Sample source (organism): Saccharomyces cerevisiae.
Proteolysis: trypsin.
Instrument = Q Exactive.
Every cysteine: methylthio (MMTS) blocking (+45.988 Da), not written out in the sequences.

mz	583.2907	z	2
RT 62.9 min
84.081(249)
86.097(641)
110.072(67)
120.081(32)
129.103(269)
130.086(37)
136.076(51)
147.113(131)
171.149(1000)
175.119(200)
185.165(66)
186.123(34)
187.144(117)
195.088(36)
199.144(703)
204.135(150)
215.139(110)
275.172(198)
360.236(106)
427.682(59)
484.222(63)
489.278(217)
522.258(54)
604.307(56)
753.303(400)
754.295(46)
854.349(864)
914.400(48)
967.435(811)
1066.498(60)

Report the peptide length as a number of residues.
10 residues in total.

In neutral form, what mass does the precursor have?
(m/z − 1.00728) × 2 = 1164.567 Da.

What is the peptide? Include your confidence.
VVITCDEGKR
Conf.: high

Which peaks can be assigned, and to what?
a2 = 171.15, y7 = 854.35, y8 = 967.44, b2 = 199.14, imm. L/I = 86.10, y6 = 753.30, imm. K-NH3 = 84.08, y4 = 489.28, y1 = 175.12, IT-CO internal = 187.14, IT internal = 215.14, y3 = 360.24, y8^2+ = 484.22, y9 = 1066.50, y7^2+ = 427.68, y5 = 604.31, GK internal = 186.12

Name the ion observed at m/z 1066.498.
m/z 1066.498 = y9; the last 9 residues (VITCDEGKR), charge 1+.

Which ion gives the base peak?
The annotation at m/z 171.149 is a2, which stands for the first 2 residues (VV), charge 1+, minus CO.